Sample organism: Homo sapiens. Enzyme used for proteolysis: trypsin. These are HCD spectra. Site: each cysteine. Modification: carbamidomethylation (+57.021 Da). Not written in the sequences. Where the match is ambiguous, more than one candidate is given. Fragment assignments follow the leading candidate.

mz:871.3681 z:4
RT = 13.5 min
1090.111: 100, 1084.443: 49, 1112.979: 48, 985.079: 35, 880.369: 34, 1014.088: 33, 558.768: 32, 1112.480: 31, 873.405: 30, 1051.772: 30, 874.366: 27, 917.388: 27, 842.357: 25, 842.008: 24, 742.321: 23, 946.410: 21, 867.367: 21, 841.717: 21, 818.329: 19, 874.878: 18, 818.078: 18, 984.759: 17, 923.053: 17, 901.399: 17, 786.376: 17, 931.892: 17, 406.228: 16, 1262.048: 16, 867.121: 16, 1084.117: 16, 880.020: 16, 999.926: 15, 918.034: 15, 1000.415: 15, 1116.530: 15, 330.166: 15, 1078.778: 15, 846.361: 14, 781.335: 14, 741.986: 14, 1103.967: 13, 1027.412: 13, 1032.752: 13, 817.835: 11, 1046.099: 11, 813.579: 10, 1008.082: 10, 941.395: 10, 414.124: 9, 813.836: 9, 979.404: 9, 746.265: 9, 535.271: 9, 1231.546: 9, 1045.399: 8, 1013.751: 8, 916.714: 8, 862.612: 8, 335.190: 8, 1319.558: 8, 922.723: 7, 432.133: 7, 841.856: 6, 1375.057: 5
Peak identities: 335.190 is y3, 406.228 is y4, 535.271 is y5, 786.376 is y7, 901.399 is y8, 1116.530 is y10, 558.768 is y10^2+, 1231.546 is y11, 781.335 is y14^2+, 874.366 is y16^2+, 999.926 is y18^2+, 1112.480 is y20^2+, 741.986 is y20^3+, 1262.048 is y23^2+, 1319.558 is y24^2+, 922.723 is y25^3+, 946.410 is y26^3+, 984.759 is y27^3+, 1013.751 is y28^3+, 1032.752 is y29^3+, 1051.772 is y30^3+, 1090.111 is y31^3+, 817.835 is y31^4+, 330.166 is b3, 1103.967 is y20-17^2+, 1375.057 is y25-17^2+, 867.121 is parent-17^4+, 742.321 is y20^3+ iso1, 818.078 is y31^4+ iso1, 818.329 is y31^4+ iso2, 867.367 is parent-17^4+ iso1, 923.053 is y25^3+ iso1, 1112.979 is y20^2+ iso1
Possible sequences:
1. TLN[Deamidated]GGSDAQDGNQPQHNGESNEDSKDNHEASTK	tentative, 55%
2. TLNGGSDAQDGNQPQHN[Deamidated]GESNEDSKDNHEASTK	tentative, 40%
Protein match: PC4 and SFRS1-interacting protein (PSIP1, O75475); Position in protein: 477-509; Species: Homo sapiens; Neutral mass: 3481.443 Da